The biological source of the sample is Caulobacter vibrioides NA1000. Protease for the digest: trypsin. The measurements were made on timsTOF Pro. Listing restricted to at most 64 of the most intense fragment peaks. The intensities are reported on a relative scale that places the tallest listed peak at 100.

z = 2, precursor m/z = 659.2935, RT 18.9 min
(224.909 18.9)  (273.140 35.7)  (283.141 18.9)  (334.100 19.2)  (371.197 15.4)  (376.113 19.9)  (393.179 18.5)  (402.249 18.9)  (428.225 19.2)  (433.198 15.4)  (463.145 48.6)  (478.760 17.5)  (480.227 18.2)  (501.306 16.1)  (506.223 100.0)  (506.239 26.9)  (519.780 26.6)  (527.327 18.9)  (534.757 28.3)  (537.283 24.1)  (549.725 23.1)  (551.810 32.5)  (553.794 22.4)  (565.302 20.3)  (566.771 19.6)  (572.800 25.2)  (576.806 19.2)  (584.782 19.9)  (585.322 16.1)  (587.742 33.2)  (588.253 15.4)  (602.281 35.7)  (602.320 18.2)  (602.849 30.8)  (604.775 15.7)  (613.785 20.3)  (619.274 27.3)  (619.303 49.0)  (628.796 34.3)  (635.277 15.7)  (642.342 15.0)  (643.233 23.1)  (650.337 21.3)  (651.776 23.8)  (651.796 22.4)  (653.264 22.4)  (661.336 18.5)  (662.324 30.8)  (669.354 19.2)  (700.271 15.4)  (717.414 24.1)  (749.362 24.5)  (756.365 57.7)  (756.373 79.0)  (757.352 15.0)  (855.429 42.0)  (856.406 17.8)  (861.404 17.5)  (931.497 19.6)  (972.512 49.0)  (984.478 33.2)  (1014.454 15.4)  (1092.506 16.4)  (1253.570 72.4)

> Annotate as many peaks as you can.
506.223 [y4+] | 619.303 [y5+] | 756.365 [y6+] | 855.429 [y7+] | 428.225 [y7++] | 984.478 [y8+] | 463.145 [b4+] | 602.281 [y5-NH3+] | 635.277 [b6-CH4SO+]

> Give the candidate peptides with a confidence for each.
DAM(+15.99)EVHISEDR
Assignment confidence: 0.99
Could also be: none found

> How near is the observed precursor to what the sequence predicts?
Taking 659.2906 as the calculated m/z, the error equals +4.4 ppm.

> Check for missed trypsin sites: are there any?
No, none.

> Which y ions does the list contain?
y4, y5, y6, y7 and y8.

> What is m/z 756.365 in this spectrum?
The identity of the m/z 756.365 peak is y6+: the last 6 residues (HISEDR), charge 1+.